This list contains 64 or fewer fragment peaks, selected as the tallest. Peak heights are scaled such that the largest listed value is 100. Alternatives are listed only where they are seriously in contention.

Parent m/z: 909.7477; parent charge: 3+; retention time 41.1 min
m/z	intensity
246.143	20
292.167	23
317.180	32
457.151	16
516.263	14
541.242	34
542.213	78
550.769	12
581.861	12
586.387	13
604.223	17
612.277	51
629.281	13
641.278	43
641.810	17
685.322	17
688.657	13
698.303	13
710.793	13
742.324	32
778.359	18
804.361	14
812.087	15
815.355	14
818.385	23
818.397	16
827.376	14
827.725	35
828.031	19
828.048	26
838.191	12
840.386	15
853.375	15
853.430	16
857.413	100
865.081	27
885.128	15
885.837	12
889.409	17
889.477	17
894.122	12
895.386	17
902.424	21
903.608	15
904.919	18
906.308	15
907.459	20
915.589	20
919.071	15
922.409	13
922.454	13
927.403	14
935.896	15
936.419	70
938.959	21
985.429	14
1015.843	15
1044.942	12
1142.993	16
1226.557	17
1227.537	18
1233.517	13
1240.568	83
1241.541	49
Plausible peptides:
- EGEPEVTDQLEWQSNQPWEQALN (90%)
PTMs: none
Chemical formula: C118H171N31O44
Matched intensity: 29%
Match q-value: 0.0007
Source protein: Apolipoprotein E (Apoe, P08226)
Organism: Mus musculus
Residues whose order the peaks leave open: E1-E5, D8-E11, W12-Q16, P17-Q20, L22-N23
Fragment ions: 246.143 y2, 317.180 y3, 541.242 internal QPWE, 542.213 b5, 612.277 internal PWEQA, 641.278 b6, 742.324 b7, 840.386 y7-NH3, 857.413 y7, 1227.537 b11

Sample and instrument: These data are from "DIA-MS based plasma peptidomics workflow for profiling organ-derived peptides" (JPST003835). In terms of species, the sample is from Mus musculus. Recorded for this sample: material: plasma; extract: endogenous peptide extract. There was no protease digestion in this experiment. Recorded on timsTOF HT.